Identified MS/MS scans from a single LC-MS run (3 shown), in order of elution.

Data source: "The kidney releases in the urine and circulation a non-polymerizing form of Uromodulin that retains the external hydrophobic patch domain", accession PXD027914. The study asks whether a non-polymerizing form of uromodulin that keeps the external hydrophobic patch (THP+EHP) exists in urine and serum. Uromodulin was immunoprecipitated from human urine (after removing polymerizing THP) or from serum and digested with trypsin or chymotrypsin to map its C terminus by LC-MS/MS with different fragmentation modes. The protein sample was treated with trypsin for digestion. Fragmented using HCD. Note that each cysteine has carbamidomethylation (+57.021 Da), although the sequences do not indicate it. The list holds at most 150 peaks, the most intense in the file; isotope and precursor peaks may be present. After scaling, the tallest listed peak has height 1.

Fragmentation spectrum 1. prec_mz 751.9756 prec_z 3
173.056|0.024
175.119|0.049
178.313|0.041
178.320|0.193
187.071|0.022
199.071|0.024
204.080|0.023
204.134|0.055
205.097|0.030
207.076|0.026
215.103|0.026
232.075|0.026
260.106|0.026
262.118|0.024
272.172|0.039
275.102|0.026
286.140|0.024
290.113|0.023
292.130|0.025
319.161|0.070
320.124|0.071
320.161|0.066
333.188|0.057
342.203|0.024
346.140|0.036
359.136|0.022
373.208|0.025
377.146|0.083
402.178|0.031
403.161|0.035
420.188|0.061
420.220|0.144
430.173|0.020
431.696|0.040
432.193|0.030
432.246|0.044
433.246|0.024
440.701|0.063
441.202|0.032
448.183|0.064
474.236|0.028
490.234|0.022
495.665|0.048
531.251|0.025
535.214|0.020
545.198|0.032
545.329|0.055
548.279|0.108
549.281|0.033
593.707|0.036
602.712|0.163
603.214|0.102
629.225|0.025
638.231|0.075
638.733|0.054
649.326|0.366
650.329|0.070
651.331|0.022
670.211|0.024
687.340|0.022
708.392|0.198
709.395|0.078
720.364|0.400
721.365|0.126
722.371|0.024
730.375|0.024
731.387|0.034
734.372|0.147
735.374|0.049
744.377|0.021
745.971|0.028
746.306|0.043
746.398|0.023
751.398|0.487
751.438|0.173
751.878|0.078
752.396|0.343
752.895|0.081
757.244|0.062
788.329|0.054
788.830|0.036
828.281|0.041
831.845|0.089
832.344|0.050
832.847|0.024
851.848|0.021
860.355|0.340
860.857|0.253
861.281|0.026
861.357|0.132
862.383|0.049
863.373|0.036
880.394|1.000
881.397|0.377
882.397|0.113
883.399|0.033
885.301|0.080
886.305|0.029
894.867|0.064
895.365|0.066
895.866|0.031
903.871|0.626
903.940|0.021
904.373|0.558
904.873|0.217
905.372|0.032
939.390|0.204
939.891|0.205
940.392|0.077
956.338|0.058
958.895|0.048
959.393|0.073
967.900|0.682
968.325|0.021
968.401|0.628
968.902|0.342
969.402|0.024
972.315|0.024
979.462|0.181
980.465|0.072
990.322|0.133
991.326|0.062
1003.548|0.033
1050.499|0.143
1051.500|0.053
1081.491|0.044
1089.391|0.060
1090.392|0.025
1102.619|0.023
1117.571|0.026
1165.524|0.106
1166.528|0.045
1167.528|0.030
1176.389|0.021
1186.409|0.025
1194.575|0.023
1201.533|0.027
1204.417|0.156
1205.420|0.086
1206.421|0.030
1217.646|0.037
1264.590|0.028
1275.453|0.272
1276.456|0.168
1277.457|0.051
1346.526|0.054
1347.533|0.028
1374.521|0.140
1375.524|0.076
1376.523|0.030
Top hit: DGFGASGSCEVDAVCATQSGTR + a sodium ion in place of a proton (+21.982 Da) (site open)
Assignment confidence: probable
Neutral mass: 2252.905 Da
Fragment matches:
  175.119 y1
  333.188 y3
  420.220 y4
  548.279 y5
  649.326 y6
  720.364 y7
  880.394 y8
  440.701 y8(2+)
  979.462 y9
  490.234 y9(2+)
  1050.499 y10
  1165.524 y11
  1264.590 y12
  788.329 y14(2+)
  831.845 y15(2+)
  860.355 y16(2+)
  903.871 y17(2+)
  939.390 y18(2+)
  967.900 y19(2+)
  173.056 b2
  320.124 b3
  377.146 b4
  448.183 b5
  535.214 b6
  990.322 b10
  1089.391 b11
  1204.417 b12
  1275.453 b13
  1374.521 b14
  531.251 y5-17
  862.383 y8-18
  863.373 y8-17
  431.696 y8-18(2+)
  851.848 y16-17(2+)
  894.867 y17-18(2+)
  958.895 y19-18(2+)
  959.393 y19-17(2+)
  359.136 b4-18
  430.173 b5-18
  972.315 b10-18
  1186.409 b12-18
  292.130 a3
  420.188 a5
  1346.526 a14
  745.971 prec-18(3+)
  746.306 prec-17(3+)
  187.071 DA internal
  204.080 CA-28 internal
  205.097 GF internal
  215.103 VD internal
  232.075 CA internal
  260.106 VC internal
  262.118 GFG internal
  286.140 VDA internal
  402.178 AVCA internal
  432.193 VCAT internal
  441.202 y8(2+) isotope
  549.281 y5 isotope
  650.329 y6 isotope
  651.331 y6 2nd isotope
  721.365 y7 isotope
  722.371 y7 2nd isotope
  788.830 y14(2+) isotope
  832.344 y15(2+) isotope
  832.847 y15(2+) 2nd isotope
  860.857 y16(2+) isotope
  861.357 y16(2+) 2nd isotope
  881.397 y8 isotope
  882.397 y8 2nd isotope
  883.399 y8 3rd isotope
  895.365 y17-18(2+) isotope
  895.866 y17-18(2+) 2nd isotope
  904.373 y17(2+) isotope
  904.873 y17(2+) 2nd isotope
  905.372 y17(2+) 3rd isotope
  939.891 y18(2+) isotope
  940.392 y18(2+) 2nd isotope
  968.401 y19(2+) isotope
  968.902 y19(2+) 2nd isotope
  969.402 y19(2+) 3rd isotope
  980.465 y9 isotope
  991.326 b10 isotope
  1051.500 y10 isotope
  1090.392 b11 isotope
  1166.528 y11 isotope
  1167.528 y11 2nd isotope
  1205.420 b12 isotope
  1206.421 b12 2nd isotope
  1276.456 b13 isotope
  1277.457 b13 2nd isotope
  1347.533 a14 isotope
  1375.524 b14 isotope
  1376.523 b14 2nd isotope

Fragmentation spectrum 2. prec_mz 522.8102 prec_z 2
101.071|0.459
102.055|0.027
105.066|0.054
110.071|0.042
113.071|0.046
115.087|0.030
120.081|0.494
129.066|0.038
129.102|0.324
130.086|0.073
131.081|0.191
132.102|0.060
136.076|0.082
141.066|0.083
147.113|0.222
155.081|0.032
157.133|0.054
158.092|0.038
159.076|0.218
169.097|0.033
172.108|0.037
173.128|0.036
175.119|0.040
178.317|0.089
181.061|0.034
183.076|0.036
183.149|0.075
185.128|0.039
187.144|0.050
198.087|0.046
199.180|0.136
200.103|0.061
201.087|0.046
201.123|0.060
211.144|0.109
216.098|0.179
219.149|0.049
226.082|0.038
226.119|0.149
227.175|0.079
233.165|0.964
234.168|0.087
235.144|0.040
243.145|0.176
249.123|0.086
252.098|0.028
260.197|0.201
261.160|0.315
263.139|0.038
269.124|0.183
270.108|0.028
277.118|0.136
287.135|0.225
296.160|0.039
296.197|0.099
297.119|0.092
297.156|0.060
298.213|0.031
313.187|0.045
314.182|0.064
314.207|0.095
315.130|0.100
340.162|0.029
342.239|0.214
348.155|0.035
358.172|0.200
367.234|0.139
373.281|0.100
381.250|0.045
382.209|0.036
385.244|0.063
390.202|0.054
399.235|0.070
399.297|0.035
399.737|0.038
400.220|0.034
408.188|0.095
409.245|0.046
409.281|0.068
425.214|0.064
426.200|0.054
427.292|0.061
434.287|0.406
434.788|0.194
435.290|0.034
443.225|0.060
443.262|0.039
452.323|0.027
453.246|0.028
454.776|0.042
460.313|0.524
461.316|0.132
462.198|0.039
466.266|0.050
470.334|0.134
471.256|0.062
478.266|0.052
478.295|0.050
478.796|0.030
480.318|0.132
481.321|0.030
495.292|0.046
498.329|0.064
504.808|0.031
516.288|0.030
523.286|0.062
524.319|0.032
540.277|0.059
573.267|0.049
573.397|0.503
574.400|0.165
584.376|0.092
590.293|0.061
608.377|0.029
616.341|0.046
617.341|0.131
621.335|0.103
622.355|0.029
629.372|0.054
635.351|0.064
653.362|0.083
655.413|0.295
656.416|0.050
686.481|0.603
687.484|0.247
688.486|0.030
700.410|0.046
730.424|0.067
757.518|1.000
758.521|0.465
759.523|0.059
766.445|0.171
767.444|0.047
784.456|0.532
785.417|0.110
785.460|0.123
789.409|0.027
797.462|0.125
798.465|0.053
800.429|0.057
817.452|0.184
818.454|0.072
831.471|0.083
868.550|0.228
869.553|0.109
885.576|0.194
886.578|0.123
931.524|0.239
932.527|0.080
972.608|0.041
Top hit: IFEANKPLL
Assignment confidence: confident
Share of listed intensity explained: 26%
Neutral mass: 1043.606 Da
Specificity: one end was not made by the enzyme
Fragment matches:
  132.102 y1
  342.239 y3
  470.334 y4
  584.376 y5
  655.413 y6
  784.456 y7
  931.524 y8
  466.266 y8(2+)
  261.160 b2
  390.202 b3
  800.429 b7
  227.175 y2-18
  452.323 y4-18
  766.445 y7-18
  443.225 b4-18
  233.165 a2
  297.119 EAN-18 internal
  314.182 ANK internal
  315.130 EAN internal
  348.155 FEA internal
  462.198 FEAN internal
  102.055 immonium E
  120.081 immonium F
  234.168 a2 isotope
  656.416 y6 isotope
  767.444 y7-18 isotope
  785.460 y7 isotope
  932.527 y8 isotope

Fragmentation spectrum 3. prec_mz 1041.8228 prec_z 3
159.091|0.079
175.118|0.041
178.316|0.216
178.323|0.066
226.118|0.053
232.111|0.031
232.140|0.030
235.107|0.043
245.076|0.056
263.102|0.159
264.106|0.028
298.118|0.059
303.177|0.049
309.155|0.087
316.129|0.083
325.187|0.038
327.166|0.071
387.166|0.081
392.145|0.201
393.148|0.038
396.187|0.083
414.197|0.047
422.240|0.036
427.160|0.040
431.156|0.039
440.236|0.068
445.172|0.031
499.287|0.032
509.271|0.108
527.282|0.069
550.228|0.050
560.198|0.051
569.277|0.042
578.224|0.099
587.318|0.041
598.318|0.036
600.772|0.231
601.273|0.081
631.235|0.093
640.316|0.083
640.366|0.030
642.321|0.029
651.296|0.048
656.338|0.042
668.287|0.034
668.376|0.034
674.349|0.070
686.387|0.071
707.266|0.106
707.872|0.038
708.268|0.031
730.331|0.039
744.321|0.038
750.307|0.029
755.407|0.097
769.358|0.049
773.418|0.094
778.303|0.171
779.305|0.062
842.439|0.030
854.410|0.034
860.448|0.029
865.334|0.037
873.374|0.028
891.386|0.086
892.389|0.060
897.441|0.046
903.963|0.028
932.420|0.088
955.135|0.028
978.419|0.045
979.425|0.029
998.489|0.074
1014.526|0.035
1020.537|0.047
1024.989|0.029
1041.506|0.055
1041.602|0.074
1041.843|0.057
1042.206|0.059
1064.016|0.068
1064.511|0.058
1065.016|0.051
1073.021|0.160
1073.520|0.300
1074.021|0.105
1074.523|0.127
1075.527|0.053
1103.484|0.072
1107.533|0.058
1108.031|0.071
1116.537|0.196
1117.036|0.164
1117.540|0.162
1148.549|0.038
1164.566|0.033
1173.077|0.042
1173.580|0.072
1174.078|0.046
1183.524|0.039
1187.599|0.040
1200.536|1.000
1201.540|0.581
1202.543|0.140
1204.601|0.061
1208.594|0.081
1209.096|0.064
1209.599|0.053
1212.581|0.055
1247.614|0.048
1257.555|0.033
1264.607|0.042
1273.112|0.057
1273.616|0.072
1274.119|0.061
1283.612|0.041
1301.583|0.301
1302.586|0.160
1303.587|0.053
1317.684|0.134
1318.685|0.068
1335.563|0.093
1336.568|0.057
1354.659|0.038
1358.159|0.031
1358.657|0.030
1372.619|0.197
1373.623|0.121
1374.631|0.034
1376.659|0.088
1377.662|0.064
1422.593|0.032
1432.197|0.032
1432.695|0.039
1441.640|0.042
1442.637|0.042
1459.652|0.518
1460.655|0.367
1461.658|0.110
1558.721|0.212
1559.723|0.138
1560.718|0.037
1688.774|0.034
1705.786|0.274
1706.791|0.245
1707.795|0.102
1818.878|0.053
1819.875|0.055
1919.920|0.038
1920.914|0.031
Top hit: FDEWEAISPQTIFVSATPGNYEAEHAGR isolated at M+1
Assignment confidence: confident
Share of listed intensity explained: 77%
Neutral mass: 3122.447 Da (M+1 peak)
Fragment matches:
  175.118 y1
  232.140 y2
  303.177 y3
  440.236 y4
  569.277 y5
  640.316 y6
  769.358 y7
  932.420 y8
  1103.484 y10
  1200.536 y11
  600.772 y11(2+)
  1301.583 y12
  651.296 y12(2+)
  1372.619 y13
  1459.652 y14
  730.331 y14(2+)
  1558.721 y15
  1705.786 y16
  1818.878 y17
  1919.920 y18
  1073.021 y20(2+)
  1116.537 y21(2+)
  1173.077 y22(2+)
  1208.594 y23(2+)
  1273.112 y24(2+)
  263.102 b2
  392.145 b3
  578.224 b4
  707.266 b5
  778.303 b6
  891.386 b7
  978.419 b8
  1441.640 y14-18
  1442.637 y14-17
  1688.774 y16-17
  1064.016 y20-18(2+)
  1107.533 y21-18(2+)
  1164.566 y22-17(2+)
  1264.607 y24-17(2+)
  873.374 b7-18
  235.107 a2
  550.228 a4
  750.307 a6
  226.118 PQ internal
  245.076 DE internal
  298.118 EW-18 internal
  309.155 PQT-18 internal
  316.129 EW internal
  327.166 PQT internal
  387.166 WEA internal
  414.197 SPQT internal
  427.160 EWE-18 internal
  431.156 DEW internal
  445.172 EWE internal
  560.198 DEWE internal
  587.318 PQTIF internal
  686.387 PQTIFV internal
  159.091 immonium W
  264.106 b2 isotope
  393.148 b3 isotope
  601.273 y11(2+) isotope
  708.268 b5 isotope
  779.305 b6 isotope
  892.389 b7 isotope
  979.425 b8 isotope
  1064.511 y20-18(2+) isotope
  1065.016 y20-18(2+) 2nd isotope
  1073.520 y20(2+) isotope
  1074.021 y20(2+) 2nd isotope
  1074.523 y20(2+) 3rd isotope
  1108.031 y21-18(2+) isotope
  1117.036 y21(2+) isotope
  1117.540 y21(2+) 2nd isotope
  1173.580 y22(2+) isotope
  1174.078 y22(2+) 2nd isotope
  1201.540 y11 isotope
  1202.543 y11 2nd isotope
  1209.096 y23(2+) isotope
  1209.599 y23(2+) 2nd isotope
  1273.616 y24(2+) isotope
  1274.119 y24(2+) 2nd isotope
  1302.586 y12 isotope
  1303.587 y12 2nd isotope
  1373.623 y13 isotope
  1374.631 y13 2nd isotope
  1460.655 y14 isotope
  1461.658 y14 2nd isotope
  1559.723 y15 isotope
  1560.718 y15 2nd isotope
  1706.791 y16 isotope
  1707.795 y16 2nd isotope
  1819.875 y17 isotope
  1920.914 y18 isotope